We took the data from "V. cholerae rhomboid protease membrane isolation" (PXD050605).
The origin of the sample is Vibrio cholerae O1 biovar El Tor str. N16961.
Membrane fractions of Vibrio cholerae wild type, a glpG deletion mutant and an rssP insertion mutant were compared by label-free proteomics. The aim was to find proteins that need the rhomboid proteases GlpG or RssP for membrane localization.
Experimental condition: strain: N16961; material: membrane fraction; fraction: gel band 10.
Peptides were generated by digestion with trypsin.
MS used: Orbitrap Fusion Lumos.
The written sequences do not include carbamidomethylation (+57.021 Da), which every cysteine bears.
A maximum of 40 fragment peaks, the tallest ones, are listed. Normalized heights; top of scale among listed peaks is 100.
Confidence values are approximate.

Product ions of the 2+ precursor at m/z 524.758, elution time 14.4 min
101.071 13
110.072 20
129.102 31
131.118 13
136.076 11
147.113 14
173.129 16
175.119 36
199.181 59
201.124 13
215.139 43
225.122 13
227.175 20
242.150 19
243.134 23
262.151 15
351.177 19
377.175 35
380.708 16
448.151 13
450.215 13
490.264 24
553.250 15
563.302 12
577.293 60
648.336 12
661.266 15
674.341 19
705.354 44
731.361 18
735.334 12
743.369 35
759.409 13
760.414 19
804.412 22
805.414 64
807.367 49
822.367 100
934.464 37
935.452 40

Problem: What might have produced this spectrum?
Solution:
1. LQDELAM[+15.9949]GR [0.99]

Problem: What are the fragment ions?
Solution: 175.12 y1, 450.22 y4, 563.30 y5, 807.37 y7, 242.15 b2, 743.37 y7-CH4SO, 225.12 b2-NH3, 101.07 imm. Q